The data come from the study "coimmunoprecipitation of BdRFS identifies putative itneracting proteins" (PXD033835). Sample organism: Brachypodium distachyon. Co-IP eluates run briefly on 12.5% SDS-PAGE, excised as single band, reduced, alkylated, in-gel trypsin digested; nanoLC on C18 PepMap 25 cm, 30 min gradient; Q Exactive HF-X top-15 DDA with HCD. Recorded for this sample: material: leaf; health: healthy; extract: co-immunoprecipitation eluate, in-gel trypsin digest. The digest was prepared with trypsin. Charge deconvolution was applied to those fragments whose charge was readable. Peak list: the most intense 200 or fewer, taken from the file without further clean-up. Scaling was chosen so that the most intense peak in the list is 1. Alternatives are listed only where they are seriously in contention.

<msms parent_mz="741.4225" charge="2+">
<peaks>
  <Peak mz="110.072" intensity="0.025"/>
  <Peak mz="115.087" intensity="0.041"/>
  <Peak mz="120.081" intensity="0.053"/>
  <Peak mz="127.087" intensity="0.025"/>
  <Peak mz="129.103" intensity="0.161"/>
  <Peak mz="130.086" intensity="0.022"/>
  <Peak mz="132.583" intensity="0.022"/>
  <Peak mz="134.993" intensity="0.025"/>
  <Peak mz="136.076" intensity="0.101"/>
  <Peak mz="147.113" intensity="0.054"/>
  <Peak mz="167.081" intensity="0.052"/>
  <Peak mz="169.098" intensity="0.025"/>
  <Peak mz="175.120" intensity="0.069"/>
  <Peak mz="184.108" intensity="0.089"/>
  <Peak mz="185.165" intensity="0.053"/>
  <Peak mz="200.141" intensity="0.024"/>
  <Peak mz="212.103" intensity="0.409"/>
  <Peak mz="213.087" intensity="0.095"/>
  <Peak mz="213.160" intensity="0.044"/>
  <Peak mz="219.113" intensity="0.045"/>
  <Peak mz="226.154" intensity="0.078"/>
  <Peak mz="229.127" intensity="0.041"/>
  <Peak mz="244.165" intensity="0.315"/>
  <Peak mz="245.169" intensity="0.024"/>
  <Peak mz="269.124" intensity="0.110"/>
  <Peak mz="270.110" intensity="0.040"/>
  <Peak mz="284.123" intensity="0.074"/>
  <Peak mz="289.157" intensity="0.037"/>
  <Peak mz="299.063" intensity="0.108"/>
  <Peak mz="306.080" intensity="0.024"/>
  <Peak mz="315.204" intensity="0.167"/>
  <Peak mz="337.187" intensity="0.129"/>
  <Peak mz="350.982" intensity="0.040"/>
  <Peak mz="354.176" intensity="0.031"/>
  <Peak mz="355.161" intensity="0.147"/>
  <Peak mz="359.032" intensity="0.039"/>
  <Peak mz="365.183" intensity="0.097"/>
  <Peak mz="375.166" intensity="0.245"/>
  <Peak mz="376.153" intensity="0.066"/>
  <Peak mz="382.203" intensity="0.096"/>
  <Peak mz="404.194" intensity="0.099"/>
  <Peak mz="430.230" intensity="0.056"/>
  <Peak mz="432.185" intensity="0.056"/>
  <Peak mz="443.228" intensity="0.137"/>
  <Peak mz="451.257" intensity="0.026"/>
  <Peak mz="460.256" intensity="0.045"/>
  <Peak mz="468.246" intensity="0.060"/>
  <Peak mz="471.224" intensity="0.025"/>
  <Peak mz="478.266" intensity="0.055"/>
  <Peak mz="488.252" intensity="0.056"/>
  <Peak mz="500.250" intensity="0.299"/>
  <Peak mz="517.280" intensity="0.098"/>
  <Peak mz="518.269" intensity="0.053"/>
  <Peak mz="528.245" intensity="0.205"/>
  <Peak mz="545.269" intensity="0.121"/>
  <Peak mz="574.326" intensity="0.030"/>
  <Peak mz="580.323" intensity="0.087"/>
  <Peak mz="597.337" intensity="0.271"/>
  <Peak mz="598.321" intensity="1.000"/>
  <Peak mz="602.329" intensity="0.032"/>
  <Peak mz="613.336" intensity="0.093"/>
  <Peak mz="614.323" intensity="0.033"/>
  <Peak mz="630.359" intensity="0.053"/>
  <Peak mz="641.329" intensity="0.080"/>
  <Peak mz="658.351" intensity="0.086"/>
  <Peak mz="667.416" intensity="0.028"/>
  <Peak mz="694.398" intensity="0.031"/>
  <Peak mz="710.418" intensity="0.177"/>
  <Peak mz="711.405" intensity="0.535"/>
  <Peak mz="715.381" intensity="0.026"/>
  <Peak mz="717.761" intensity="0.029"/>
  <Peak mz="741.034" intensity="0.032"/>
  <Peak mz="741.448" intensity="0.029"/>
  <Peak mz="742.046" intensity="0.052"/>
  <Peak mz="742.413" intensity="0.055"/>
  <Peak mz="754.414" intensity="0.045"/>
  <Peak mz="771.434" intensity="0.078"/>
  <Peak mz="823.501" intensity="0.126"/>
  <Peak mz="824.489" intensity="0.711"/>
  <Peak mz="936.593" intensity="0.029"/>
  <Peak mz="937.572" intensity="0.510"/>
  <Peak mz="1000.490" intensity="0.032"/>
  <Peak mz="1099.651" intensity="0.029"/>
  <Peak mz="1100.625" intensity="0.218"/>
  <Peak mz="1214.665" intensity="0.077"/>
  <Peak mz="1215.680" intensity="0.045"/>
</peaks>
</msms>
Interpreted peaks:
147.113 → y1
244.165 → y2
315.204 → y3
430.230 → y4
598.321 → y6
711.405 → y7
824.489 → y8
937.572 → y9
1100.625 → y10
1214.665 → y11
382.203 → b4
545.269 → b5
658.351 → b6
771.434 → b7
129.103 → y1-H2O
130.086 → y1-NH3
226.154 → y2-H2O
365.183 → b4-NH3
528.245 → b5-NH3
641.329 → b6-NH3
754.414 → b7-NH3
630.359 → a6
169.098 → internal PA
184.108 → internal PN-CO
212.103 → internal PN
269.124 → internal GPN
284.123 → internal PAN[+0.9840]
355.161 → internal PAN[+0.9840]A
375.166 → internal PNY
432.185 → internal GPNY
488.252 → internal PNYL
136.076 → Y immonium
245.169 → y2 13C
Possible peptides:
- LGPNYLLLPAN[+0.9840]APK, probability 0.99
Modified residues: deamidation on N11; Calculated mass: 1480.8290 Da; Share of listed intensity explained: 65%; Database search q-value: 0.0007; Organism: Brachypodium distachyon; Measured neutral mass: 1480.830 Da; Stretches of unproven order: L1-P3, P9-A10